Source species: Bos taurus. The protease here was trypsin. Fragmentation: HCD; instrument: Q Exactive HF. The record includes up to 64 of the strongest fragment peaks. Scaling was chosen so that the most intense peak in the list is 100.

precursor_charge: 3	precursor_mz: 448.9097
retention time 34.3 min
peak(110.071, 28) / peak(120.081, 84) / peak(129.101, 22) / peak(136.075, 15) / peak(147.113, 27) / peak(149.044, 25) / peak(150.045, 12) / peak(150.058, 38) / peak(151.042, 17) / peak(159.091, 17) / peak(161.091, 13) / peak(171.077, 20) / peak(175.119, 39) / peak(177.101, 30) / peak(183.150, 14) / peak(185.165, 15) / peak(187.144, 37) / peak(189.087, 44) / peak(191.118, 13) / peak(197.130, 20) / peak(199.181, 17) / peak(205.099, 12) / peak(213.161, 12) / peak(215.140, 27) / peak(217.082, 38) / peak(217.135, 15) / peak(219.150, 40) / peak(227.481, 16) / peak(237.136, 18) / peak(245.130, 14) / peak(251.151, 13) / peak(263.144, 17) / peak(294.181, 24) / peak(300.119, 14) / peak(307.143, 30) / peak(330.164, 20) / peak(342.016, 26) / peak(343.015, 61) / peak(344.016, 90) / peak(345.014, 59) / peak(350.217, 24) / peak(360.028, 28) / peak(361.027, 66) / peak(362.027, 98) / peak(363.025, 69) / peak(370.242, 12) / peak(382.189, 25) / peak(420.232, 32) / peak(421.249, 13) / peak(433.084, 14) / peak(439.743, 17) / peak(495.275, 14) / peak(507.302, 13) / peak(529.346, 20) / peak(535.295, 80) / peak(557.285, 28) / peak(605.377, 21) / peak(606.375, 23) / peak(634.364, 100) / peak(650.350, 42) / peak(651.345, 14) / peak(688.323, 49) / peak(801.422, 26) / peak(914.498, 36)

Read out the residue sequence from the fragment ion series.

The precursor sits at m/z 448.9097 with charge 3+, so the neutral mass is 1343.707 Da.

y series from the C-terminal end, starting value H2O + H+ (19.018):
y1 147.113: +128.095 = K
y2 307.143: +160.030 = C(+57.02)
y3 420.232: +113.089 = L/I
y4 557.285: +137.053 = H
y5 688.323: +131.038 = M
y6 801.422: +113.099 = L/I
y7 914.498: +113.076 = L/I
Spacing between the final y ion and MH+: 430.22 = residues not identified by this step

Together the steps give [gap 430.22]LLMHLC(+57.02)K, with each open stretch written as its mass. Mass does not tell L from I, so L stands for either.

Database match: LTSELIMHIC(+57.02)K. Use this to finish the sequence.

The gap of 430.22 is LTSE, calculated 430.206.
Peptide mass: 1343.694 Da (calculated).

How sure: good, 90%
Assignments: 688.323 -> y5, 187.144 -> a2, 914.498 -> y7, 420.232 -> y3, 307.143 -> y2, 557.285 -> y4, 110.071 -> imm. H, 215.140 -> b2, 147.113 -> y1, 801.422 -> y6, 129.101 -> y1-H2O, 197.130 -> b2-H2O